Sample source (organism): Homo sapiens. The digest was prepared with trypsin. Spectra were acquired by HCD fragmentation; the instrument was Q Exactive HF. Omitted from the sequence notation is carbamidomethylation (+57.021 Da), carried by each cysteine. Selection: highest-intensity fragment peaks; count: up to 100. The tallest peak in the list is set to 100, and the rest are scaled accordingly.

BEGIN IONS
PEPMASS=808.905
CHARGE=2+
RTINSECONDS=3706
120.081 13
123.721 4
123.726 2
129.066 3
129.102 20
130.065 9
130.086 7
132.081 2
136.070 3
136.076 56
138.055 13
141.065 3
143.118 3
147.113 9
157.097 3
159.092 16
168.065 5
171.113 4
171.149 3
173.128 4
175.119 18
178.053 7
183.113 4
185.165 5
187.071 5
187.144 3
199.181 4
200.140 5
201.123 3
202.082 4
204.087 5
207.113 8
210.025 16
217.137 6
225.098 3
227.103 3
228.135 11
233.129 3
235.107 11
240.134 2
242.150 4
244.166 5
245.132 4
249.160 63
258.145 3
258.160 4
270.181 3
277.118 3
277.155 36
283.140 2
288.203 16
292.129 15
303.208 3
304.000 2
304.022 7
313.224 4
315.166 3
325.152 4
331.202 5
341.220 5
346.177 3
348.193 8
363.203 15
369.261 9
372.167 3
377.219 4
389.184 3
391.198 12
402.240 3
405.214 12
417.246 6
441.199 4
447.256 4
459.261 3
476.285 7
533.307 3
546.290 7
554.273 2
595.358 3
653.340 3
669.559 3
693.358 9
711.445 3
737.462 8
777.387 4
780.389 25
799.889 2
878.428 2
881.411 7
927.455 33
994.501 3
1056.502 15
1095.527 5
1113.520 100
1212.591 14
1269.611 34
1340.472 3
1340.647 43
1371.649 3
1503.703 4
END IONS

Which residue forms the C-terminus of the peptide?
It is arginine (R).

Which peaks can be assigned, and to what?
175.12  y1 +R
288.20  y2 +I
417.25  y3 +E
546.29  y4 +E
693.36  y5 +F
780.39  y6 +S
927.46  y7 +F
1056.50  y8 +E
1113.52  y9 +G
1212.59  y10 +V
1269.61  y11 +G
1340.65  y12 +A
1503.70  y13 +Y
277.16  b2 +IY
348.19  b3 +A
405.21  b4 +G
249.16  a2
377.22  a4
799.89  precursor-H2O^2
129.07  int AG
129.10  int GV-CO
157.10  int GV
187.07  int GE
207.11  int YA-CO
228.14  int AGV
235.11  int YA
277.12  int EF
292.13  int YAG
391.20  int YAGV
120.08  imm(F)
136.08  imm(Y)

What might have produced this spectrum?
1. IYAGVGEFSFEEIR [high]

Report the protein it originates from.
Mitotic checkpoint serine/threonine-protein kinase BUB1 beta (BUB1B, O60566), residues 403 to 416.

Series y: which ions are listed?
y1, y2, y3, y4, y5, y6, y7, y8, y9, y10, y11, y12 and y13.